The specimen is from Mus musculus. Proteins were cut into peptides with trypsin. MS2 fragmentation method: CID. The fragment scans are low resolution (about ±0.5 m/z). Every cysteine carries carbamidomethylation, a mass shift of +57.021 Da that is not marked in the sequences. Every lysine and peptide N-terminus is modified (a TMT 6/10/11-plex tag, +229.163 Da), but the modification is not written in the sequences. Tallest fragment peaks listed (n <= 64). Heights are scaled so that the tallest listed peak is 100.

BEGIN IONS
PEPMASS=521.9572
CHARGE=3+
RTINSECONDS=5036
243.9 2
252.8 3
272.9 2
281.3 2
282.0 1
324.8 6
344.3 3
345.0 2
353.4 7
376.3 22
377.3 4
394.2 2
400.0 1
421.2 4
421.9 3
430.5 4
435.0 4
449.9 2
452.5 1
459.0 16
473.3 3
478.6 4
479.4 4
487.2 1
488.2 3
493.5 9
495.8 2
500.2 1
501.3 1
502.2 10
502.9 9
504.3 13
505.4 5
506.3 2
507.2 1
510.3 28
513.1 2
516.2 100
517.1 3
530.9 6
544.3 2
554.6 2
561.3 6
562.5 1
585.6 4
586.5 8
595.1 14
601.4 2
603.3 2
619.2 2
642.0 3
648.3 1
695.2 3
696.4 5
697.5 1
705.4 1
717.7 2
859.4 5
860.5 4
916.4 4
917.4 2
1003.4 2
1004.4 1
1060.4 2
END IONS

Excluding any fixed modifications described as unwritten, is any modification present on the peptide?
None to report.

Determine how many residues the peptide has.
10 amino acid residues.

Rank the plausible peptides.
FFATYGSGQK (very strong, 99%)

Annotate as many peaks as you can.
281.3  y3^2
324.8  y4^2
344.3  y5-H2O^2
376.3  y1
421.2  b5-H2O^2
459.0  b6^2
493.5  b7-H2O^2
502.2  b7^2
504.3  y2
505.4  y2 13C
516.2  p-H2O^3
530.9  b8^2
561.3  y3
562.5  y3 13C
595.1  b9^2
696.4  b4
697.5  b4 13C
705.4  y5
859.4  b5
916.4  b6
917.4  b6 13C

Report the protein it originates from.
Small ribosomal subunit protein mS23 (Mrps23, Q8VE22), residues 74 to 83.